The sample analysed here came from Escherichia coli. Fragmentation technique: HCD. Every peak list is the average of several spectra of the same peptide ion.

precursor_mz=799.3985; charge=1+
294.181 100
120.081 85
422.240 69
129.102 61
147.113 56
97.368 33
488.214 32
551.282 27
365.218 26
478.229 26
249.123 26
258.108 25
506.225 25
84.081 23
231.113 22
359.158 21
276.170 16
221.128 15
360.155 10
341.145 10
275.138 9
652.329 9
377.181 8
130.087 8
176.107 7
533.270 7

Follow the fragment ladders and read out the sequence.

The precursor, m/z 799.3985 with charge state 1+, has neutral mass 798.391 Da.

Stepping through the y ions from the C-terminus, beginning from water plus a proton (19.018):
y1 147.113: +128.095 = K
y2 294.181: +147.068 = F
y3 365.218: +71.037 = A
y4 422.240: +57.022 = G
y5 551.282: +129.042 = E
y6 652.329: +101.047 = T
From the final y ion to the whole peptide (MH+): 147.07 = F

Series: b; read from: N-terminus; start: a proton (1.007):
b2 249.123: +248.116 = a mass that would fit F + T
b? 506.225: +257.102 = a mass that would fit A + W, or E + Q
From the last b ion up to MH+ less water: 275.16 = a mass that would fit F + K

The peptide in the match is FTEGAFK, at 798.391 Da by calculation.

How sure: 99%
Peak annotations: 147.113 [y1], 294.181 [y2], 365.218 [y3], 422.240 [y4], 551.282 [y5], 652.329 [y6], 249.123 [b2], 506.225 [b5], 129.102 [y1-H2O], 276.170 [y2-H2O], 533.270 [y5-H2O], 488.214 [b5-H2O], 221.128 [a2], 478.229 [a5], 258.108 [EGA internal], 359.158 [TEGA internal], 84.081 [K-NH3 immonium], 120.081 [F immonium], 360.155 [TEGA internal M+1]